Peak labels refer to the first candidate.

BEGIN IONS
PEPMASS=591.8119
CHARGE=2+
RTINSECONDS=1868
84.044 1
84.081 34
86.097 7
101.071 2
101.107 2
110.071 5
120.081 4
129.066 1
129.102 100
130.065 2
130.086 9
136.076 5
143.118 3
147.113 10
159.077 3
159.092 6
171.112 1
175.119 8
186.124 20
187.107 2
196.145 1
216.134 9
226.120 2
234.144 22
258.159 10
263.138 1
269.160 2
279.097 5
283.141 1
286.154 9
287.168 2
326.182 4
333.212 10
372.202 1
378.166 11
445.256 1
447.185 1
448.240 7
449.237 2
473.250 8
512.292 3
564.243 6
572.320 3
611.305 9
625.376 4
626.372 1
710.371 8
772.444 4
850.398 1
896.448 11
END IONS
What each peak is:
147.113  y1+
234.144  y2+
333.212  y3+
448.240  y4+
611.305  y5+
710.371  y6+
896.448  y7+
159.077  b2+
287.168  b3+
473.250  b4+
572.320  b5+
850.398  b7+
129.102  y1-H2O+
130.086  y1-NH3+
216.134  y2-H2O+
269.160  b3-H2O+
445.256  a4+
372.202  internal GKW
378.166  internal VYD
564.243  internal WVYD
84.081  imm. K-NH3
101.107  imm. K
136.076  imm. Y
159.092  imm. W
Match: TGKWVYDVSK (high, 99%)
Molecular formula: C55H83N13O16
Error: +1.0 ppm
Matched intensity: 72%
Bond coverage: 8 of 9
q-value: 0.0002
Protein match: Methanol dehydrogenase [cytochrome c] subunit 2 (SAMN04488557_2196, A0A1I7NHA7)
Residues: 90-99

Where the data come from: The sample is from Hyphomicrobium sp. MC8b. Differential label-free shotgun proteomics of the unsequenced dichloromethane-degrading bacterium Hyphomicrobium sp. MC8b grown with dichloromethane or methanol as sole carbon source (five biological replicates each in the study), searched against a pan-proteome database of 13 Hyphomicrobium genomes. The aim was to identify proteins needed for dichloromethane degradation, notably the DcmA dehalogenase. Recorded for this sample: strain: MC8b; material: cells; medium: mineral minimal medium; time: exponential phase; genome: PRJEB40967. Protease: trypsin. The mass spectrometer used for acquisition was Q Exactive HF.